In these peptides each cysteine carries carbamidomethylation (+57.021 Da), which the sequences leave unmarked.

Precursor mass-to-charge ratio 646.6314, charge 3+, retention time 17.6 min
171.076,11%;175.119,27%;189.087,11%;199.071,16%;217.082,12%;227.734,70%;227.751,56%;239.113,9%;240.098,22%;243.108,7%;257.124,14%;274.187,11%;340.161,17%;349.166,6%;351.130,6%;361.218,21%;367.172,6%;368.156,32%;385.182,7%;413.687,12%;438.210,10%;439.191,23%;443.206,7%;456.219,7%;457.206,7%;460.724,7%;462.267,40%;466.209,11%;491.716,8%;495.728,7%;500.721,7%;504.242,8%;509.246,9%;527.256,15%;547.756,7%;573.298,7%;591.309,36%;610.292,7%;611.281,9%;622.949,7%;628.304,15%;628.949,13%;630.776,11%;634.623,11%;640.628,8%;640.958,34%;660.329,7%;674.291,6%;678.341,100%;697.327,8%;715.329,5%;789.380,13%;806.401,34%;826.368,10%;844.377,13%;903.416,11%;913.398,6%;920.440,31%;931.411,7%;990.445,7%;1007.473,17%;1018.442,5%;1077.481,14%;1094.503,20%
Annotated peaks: 175.12: y(1) | 274.19: y(2) | 361.22: y(3) | 462.27: y(4) | 591.31: y(5) | 678.34: y(6) | 806.40: y(7) | 920.44: y(8) | 460.72: y(8)(2+) | 1007.47: y(9) | 504.24: y(9)(2+) | 1094.50: y(10) | 547.76: y(10)(2+) | 257.12: b(2) | 385.18: b(3) | 456.22: b(4) | 527.26: b(5) | 628.30: b(6) | 715.33: b(7) | 844.38: b(8) | 931.41: b(9) | 1018.44: b(10) | 573.30: y(5)-H2O | 660.33: y(6)-H2O | 789.38: y(7)-NH3 | 903.42: y(8)-NH3 | 990.45: y(9)-NH3 | 495.73: y(9)-NH3(2+) | 1077.48: y(10)-NH3 | 239.11: b(2)-H2O | 240.10: b(2)-NH3 | 367.17: b(3)-H2O | 368.16: b(3)-NH3 | 438.21: b(4)-H2O | 439.19: b(4)-NH3 | 509.25: b(5)-H2O | 610.29: b(6)-H2O | 611.28: b(6)-NH3 | 697.33: b(7)-H2O | 826.37: b(8)-H2O | 913.40: b(9)-H2O | 640.63: parent-H2O(3+) | 640.96: parent-NH3(3+) | 171.08: internal-TS-H2O | 189.09: internal-TS | 199.07: internal-SE-H2O | 217.08: internal-SE | 243.11: internal-NQ
Suggested sequence: QQQAATSESSNQSETSVR - 99%
Mods: none
Chemical formula: C74H124N26O35
Intensity explained: 75%
Precursor neutral mass: 1936.872 Da
Residues whose order the peaks leave open: none

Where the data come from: The protease here was trypsin. Fragmentation was carried out by HCD.